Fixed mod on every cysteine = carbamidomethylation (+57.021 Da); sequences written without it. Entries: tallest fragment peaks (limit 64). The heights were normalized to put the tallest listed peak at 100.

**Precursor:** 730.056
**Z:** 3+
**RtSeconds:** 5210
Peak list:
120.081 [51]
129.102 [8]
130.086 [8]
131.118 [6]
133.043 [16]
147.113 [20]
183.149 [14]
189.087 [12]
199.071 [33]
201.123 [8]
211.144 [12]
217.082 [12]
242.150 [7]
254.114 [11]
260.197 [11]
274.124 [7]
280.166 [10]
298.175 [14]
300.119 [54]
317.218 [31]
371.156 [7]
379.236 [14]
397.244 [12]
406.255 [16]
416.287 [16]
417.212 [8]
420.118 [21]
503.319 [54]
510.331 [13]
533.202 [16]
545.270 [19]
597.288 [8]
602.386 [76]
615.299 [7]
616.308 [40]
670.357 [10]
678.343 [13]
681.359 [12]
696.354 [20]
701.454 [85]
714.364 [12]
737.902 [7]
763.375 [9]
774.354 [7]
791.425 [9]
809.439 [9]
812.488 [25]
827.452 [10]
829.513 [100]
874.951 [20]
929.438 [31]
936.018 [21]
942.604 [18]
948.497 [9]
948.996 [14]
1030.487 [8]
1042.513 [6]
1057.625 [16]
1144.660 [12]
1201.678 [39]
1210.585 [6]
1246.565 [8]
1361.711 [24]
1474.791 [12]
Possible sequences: {"DTTPLSVLCGSDIQVVSVGIK": "99%"}
Monoisotopic mass: 2187.1457 Da | Explained intensity: 76% | Bond coverage: 17 of 20 | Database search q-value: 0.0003 | Observed mass: 2187.146 Da | Residues whose order the peaks leave open: D1-T2, P4-S6
Ion assignments: 129.102 = y1-H2O | 130.086 = y1-NH3 | 133.043 = imm C(cam) | 147.113 = y1 | 183.149 = int. PL-CO | 189.087 = a2 | 199.071 = b2-H2O | 201.123 = int. LS | 211.144 = int. PL | 217.082 = b2 | 242.150 = int. IQ | 260.197 = y2 | 274.124 = int. LC | 280.166 = int. PLS-H2O | 298.175 = int. PLS | 300.119 = b3-H2O | 317.218 = y3 | 397.244 = int. PLSV | 406.255 = y8-H2O²⁺ | 416.287 = y4 | 420.118 = int. CGSD | 503.319 = y5 | 510.331 = int. PLSVL | 597.288 = b6-H2O | 602.386 = y6 | 615.299 = b6 | 670.357 = int. PLSVLC | 681.359 = y13²⁺ | 696.354 = b7-H2O | 701.454 = y7 | 714.364 = b7 | 737.902 = y14²⁺ | 809.439 = b8-H2O | 812.488 = y8-NH3 | 827.452 = b8 | 829.513 = y8 | 936.018 = y18²⁺ | 942.604 = y9 | 1057.625 = y10 | 1144.660 = y11 | 1201.678 = y12 | 1246.565 = b12 | 1361.711 = y13 | 1474.791 = y14

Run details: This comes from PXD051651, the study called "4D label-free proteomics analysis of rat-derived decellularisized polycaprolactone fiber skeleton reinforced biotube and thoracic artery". In terms of species, the sample is from Rattus norvegicus. Sample conditions: material: decellularized polycaprolactone fiber reinforced biotube. Enzymatic digestion was performed using trypsin. Run on Orbitrap Fusion, fragmented with HCD.